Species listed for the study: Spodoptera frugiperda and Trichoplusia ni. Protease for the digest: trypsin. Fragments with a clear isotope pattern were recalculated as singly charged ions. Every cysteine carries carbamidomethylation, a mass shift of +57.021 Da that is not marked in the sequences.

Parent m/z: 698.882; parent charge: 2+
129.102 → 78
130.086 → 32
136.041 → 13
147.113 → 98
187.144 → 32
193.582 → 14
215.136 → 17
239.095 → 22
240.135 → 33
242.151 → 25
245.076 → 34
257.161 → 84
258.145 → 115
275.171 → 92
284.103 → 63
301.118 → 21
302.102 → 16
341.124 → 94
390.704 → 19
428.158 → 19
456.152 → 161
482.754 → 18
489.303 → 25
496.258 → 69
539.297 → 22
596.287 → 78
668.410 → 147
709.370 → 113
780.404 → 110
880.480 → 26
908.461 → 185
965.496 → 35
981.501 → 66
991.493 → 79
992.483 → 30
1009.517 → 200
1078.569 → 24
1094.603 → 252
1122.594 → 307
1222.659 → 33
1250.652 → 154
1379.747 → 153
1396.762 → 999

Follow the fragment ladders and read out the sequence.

Precursor at m/z 698.882 and 2+, hence neutral mass 1395.749 Da.

Reading the y ions from the C-terminus, with water plus a proton (19.018) as the start:
y1 147.113: +128.095 = K
y2 275.171: +128.058 = Q
y4 489.303: +214.132 = a mass that would fit L/I + T
Delta (MH+ - last y): 907.45 = a stretch that the mass alone does not identify

From a start of one proton (1.007), the b ions read from the N-terminal end:
b(n) 596.287: +595.280 = a stretch that the mass alone does not identify
b(n) 709.370: +113.083 = L/I
b(n) 780.404: +71.034 = A
b(n) 908.461: +128.057 = Q
b(n) 1009.517: +101.056 = T
b(n) 1122.594: +113.077 = L/I
b(n) 1250.652: +128.058 = Q
Going from the last b ion to the whole peptide (MH+ minus water): 128.09 = K

These steps get as far as <595.280>LAQTLQK, leaving the gaps open. Any L could be I.

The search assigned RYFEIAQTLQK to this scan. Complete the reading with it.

595.280 = RYFE (calculated 595.275)
Its calculated mass is 1395.751 Da, and the precursor gives 1395.749.

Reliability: secure, 99%
Annotated peaks:
129.102 → y1-18
130.086 → y1-17
147.113 → y1
242.151 → internal LQ
257.161 → y2-18
258.145 → y2-17
275.171 → y2
390.704 → b6^2+
489.303 → y4
496.258 → b8-18^2+
539.297 → y9^2+
596.287 → b4
709.370 → b5
780.404 → b6
908.461 → b7
991.493 → b8-18
992.483 → b8-17
1009.517 → b8
1094.603 → a9
1122.594 → b9
1222.659 → a10
1250.652 → b10
1396.762 → precursor